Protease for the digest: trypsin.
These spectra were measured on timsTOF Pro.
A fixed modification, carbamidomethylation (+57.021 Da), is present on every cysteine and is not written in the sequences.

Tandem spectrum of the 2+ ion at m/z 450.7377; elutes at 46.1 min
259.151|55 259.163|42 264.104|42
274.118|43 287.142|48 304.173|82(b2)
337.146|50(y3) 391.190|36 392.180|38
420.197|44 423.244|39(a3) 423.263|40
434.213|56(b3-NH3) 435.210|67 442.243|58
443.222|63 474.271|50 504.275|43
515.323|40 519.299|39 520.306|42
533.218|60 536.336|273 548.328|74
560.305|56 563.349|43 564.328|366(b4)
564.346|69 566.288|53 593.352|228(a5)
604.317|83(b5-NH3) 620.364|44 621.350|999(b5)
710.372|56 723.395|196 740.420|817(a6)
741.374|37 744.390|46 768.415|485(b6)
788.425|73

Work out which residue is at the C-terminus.
N, that is, asparagine.

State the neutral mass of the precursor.
A neutral mass of 899.461 Da follows from (m/z − 1.00728) × 2.

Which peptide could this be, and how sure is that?
1) RFFLGFN - probable

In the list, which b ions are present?
b2, b4, b5 and b6.

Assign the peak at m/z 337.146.
Identity of m/z 337.146: y3 - the last 3 residues (GFN), charge 1+.